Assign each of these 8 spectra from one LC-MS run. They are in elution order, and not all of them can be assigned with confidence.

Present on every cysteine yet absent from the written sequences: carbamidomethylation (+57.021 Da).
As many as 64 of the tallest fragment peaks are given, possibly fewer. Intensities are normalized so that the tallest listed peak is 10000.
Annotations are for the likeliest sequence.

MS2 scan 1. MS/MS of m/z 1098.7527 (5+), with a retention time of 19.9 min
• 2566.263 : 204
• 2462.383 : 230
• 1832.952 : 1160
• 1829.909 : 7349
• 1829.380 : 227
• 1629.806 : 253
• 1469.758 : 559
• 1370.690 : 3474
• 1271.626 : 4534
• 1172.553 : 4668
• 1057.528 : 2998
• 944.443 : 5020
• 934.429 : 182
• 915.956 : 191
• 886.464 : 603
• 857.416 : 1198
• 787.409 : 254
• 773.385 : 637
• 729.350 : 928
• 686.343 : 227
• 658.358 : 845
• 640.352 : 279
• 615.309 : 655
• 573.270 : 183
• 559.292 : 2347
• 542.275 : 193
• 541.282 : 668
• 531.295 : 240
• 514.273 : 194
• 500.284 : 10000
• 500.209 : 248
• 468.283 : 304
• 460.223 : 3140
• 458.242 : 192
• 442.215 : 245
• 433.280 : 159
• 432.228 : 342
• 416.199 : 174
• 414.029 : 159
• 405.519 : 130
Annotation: nothing assigned
Likeliest peptide: no reliable match

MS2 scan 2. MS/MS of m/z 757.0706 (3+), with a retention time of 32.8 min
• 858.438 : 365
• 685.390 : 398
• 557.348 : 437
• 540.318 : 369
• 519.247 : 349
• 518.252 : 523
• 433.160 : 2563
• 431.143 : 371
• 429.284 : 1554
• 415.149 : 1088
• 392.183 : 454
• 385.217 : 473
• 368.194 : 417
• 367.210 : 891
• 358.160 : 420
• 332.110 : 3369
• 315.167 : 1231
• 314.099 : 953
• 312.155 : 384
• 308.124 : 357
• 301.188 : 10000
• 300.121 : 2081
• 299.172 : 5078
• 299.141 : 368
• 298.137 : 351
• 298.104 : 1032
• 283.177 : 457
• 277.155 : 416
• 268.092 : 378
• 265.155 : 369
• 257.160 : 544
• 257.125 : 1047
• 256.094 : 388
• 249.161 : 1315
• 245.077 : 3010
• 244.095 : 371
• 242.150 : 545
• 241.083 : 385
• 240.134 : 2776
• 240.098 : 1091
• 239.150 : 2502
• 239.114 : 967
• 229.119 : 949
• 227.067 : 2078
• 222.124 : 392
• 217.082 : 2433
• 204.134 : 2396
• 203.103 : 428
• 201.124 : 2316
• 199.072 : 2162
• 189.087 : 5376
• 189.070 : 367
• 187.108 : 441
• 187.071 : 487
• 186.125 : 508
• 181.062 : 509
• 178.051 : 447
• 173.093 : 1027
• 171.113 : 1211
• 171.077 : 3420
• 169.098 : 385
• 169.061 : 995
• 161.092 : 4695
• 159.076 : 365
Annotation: nothing assigned
Likeliest peptide: none found

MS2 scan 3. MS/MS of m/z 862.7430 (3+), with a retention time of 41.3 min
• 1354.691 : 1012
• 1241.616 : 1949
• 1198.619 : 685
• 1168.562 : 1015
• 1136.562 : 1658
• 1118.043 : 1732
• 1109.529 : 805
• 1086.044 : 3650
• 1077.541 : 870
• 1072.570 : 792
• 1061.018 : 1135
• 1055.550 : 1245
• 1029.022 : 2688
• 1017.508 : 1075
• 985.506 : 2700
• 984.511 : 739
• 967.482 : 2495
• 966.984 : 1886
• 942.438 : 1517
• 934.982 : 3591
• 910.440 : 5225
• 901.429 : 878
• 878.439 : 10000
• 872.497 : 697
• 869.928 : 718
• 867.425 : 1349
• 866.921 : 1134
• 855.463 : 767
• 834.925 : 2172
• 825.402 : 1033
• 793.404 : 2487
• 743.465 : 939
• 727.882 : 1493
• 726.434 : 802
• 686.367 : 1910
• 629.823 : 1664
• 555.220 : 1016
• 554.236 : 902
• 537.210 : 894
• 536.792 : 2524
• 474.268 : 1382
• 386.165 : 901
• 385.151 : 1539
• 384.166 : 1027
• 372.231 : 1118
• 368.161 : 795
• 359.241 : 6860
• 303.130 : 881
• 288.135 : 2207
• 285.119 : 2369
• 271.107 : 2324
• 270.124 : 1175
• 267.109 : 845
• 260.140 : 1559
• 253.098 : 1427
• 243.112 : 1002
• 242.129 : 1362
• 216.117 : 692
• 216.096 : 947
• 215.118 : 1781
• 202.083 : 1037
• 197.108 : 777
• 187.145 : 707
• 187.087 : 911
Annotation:
359.241 → y3+ +IAR
474.268 → y4+ +D
372.231 → y6++ +IR
872.497 → y7+ +E
1072.570 → y9+ +AE
536.792 → y9++
629.823 → y11++ +GE
686.367 → y12++ +L
825.402 → y14++ +M[Oxidation]M
942.438 → y16++ +SM[Oxidation]
288.135 → b2+ +WT
726.434 → y6-NH3+
855.463 → y7-NH3+
984.511 → y8-NH3+
1055.550 → y9-NH3+
1241.616 → y11-NH3+
1354.691 → y12-NH3+
793.404 → y14-CH4SO++
910.440 → y16-CH4SO++
270.124 → b2-H2O+
384.166 → b3-H2O+
385.151 → b3-NH3+
260.140 → a2+
285.119 → TNS-H2O internal
303.130 → TNS internal
Likeliest peptide: WTNSTISM[Oxidation]M[Oxidation]MLGEAEEIRDIAR - 55% or WTNSTISM[Oxidation]MM[Oxidation]LGEAEEIRDIAR - 35%

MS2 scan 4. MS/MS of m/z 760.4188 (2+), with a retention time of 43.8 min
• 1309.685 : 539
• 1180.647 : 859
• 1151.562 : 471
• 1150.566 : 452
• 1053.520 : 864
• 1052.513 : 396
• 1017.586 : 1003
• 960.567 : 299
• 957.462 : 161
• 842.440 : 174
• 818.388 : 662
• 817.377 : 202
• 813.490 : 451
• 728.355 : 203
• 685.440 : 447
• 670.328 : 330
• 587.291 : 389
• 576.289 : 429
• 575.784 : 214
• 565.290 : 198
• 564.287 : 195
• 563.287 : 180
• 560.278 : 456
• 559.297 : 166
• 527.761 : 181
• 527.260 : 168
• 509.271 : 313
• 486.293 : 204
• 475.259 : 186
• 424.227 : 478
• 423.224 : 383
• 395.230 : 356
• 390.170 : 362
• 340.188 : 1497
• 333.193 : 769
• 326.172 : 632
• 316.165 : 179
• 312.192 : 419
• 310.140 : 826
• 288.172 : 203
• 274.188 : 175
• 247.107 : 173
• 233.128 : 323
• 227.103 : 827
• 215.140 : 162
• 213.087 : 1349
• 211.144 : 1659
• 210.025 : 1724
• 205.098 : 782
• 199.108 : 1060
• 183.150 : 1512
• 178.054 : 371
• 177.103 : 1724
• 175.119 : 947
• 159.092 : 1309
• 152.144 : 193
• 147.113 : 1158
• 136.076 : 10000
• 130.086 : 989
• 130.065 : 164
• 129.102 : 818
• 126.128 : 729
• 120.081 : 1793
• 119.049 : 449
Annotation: nothing assigned
Likeliest peptide: not identified

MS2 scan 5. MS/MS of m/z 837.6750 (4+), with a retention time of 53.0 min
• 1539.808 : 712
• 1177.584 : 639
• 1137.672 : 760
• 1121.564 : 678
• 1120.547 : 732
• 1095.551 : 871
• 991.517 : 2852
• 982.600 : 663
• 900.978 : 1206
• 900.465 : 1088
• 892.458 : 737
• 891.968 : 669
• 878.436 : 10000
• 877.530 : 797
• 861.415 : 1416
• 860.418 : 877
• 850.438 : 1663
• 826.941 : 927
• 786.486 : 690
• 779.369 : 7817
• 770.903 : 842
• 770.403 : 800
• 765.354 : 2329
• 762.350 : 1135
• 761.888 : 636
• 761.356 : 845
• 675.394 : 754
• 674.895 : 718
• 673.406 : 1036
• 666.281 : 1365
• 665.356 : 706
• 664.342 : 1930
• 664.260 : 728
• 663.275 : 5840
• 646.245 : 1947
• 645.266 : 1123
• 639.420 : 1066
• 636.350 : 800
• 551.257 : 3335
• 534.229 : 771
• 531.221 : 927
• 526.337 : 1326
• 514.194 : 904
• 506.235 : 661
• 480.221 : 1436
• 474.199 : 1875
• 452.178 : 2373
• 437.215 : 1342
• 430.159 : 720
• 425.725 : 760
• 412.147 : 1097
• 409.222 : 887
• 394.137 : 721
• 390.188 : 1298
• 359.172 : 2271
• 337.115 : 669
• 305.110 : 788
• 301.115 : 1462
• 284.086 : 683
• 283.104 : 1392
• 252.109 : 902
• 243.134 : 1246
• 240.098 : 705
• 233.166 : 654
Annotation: nothing assigned
Likeliest peptide: no reliable match

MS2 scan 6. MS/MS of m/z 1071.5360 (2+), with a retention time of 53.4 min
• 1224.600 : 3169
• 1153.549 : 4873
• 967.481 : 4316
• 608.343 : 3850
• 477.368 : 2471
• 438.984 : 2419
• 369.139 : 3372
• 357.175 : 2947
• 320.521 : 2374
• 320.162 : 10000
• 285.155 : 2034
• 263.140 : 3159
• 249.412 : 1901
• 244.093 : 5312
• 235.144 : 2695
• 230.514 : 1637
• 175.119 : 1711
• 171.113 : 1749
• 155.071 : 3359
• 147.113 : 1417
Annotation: nothing assigned
Likeliest peptide: no peptide assigned

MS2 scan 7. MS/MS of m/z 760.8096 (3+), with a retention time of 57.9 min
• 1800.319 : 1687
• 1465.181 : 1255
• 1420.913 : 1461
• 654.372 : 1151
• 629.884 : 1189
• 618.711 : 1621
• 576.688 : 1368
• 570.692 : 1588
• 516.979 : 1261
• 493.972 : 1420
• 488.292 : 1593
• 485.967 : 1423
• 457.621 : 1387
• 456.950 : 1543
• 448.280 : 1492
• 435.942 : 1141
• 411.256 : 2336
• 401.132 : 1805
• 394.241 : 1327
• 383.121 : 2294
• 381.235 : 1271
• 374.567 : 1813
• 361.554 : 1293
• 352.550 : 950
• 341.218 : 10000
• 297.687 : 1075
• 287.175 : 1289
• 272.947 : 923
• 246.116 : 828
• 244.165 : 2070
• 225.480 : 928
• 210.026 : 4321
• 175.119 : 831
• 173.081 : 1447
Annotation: nothing assigned
Likeliest peptide: no peptide assigned

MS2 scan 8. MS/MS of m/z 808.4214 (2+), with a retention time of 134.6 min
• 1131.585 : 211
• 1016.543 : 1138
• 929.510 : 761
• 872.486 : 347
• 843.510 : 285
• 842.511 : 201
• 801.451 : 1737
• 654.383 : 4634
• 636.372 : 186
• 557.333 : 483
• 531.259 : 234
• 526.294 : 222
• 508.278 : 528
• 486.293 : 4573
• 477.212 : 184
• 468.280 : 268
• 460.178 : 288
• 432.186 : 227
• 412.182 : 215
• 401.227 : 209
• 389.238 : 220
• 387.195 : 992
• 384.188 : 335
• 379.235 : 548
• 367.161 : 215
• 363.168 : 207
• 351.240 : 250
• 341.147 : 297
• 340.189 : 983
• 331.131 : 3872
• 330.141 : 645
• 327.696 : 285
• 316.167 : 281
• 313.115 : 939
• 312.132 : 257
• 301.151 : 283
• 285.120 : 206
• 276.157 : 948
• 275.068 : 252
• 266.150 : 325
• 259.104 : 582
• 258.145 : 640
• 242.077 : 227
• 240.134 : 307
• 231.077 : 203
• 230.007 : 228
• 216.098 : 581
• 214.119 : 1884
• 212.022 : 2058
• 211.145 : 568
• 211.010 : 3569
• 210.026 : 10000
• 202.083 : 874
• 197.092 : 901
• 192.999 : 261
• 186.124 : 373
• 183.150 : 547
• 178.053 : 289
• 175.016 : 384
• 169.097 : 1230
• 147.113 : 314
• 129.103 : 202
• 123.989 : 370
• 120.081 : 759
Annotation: nothing assigned
Likeliest peptide: unidentified

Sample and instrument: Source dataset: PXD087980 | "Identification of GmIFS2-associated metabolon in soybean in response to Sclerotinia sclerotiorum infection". Sample from Glycine max. Experimental condition: strain: Williams 82; material: stem; genotype: GmIFS2-YFP transgenic; treatment: Sclerotinia sclerotiorum infection; extract: anti-GFP co-immunoprecipitation. Digestion: trypsin. Data acquired on Q Exactive.